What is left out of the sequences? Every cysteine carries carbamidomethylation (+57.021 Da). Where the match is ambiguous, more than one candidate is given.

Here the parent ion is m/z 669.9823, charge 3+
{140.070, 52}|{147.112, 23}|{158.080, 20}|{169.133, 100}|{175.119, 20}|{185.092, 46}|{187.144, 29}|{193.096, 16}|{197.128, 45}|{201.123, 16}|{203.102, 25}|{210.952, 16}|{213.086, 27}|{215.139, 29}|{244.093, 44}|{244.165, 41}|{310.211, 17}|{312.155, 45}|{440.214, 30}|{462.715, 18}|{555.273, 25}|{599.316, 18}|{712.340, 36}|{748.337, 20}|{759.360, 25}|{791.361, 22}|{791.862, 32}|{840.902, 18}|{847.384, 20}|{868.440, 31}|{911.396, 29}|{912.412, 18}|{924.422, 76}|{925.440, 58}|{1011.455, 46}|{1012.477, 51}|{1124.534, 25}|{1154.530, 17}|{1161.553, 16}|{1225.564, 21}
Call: ETPVDQIADKYDQM(+15.99)NPK (99%)
Elemental formula: C85H134N22O32S | Theoretical neutral mass: 2006.9255 Da | Observed mass: 2006.925 Da
Peak labels:
| m/z | ion |
|---|---|
| 147.112 | y1+ |
| 203.102 | a2+ |
| 213.086 | b2-H2O+ |
| 244.165 | y2+ |
| 748.337 | y6+ |
| 759.360 | y13-CH4SO++ |
| 791.361 | y13++ |
| 791.862 | y13++ 13C |
| 840.902 | y14++ |
| 911.396 | y7+ |
| 912.412 | y7+ 13C |
| 1154.530 | y9+ |
| 1161.553 | y10-CH4SO+ |
| 1225.564 | y10+ |

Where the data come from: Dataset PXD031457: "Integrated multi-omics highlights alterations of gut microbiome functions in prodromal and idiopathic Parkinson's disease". Recorded for this sample: organism: human gut metagenome; material: feces. Digestion of the proteins employed trypsin. Source instrument: Q Exactive HF.